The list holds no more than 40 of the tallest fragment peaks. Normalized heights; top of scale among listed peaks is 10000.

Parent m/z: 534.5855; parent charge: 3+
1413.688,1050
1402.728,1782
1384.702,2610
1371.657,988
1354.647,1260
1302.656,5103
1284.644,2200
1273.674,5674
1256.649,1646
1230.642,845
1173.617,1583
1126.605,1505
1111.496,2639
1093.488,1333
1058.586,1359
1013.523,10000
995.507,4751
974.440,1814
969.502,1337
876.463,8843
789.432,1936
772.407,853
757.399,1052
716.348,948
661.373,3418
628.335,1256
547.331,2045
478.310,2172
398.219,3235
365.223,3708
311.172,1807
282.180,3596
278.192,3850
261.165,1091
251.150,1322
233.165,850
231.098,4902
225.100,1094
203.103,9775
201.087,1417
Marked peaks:
| m/z | ion |
|---|---|
| 203.103 | a2 |
| 225.100 | int(HS) |
| 231.098 | b2 |
| 251.150 | int(LH) |
| 261.165 | y2-NH3 |
| 278.192 | y2 |
| 365.223 | y3 |
| 398.219 | int(FLH) |
| 478.310 | y4 |
| 547.331 | y5-H3PO4 |
| 661.373 | y6-H3PO4 |
| 789.432 | y7-H3PO4 |
| 876.463 | y8-H3PO4 |
| 974.440 | y8 |
| 1013.523 | y9-H3PO4 |
| 1093.488 | y9-H2O |
| 1111.496 | y9 |
| 1126.605 | y10-H3PO4 |
| 1273.674 | y11-H3PO4 |
| 1371.657 | y11 |
| 1402.728 | y12-H3PO4 |
Sequences that fit:
* TEFLHSQNS[Phospho]LSPR[Label:13C(6)] 99%
Elemental formula: C59[13C]6H103N20O25P
Monoisotopic mass: 1600.7342 Da
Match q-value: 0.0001
Protein: Signal-induced proliferation-associated protein 1 (SIPA1, Q96FS4)
Protein's organism: Homo sapiens
Observed mass: 1600.735 Da
Residues whose order the peaks leave open: T1-E2, F3-L4, S6-S9, P12-R13

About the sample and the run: Source species: Homo sapiens. Digestion of the proteins employed trypsin. The spectra were recorded on Q Exactive HF-X. Note that fragments of known charge are reported as if singly charged.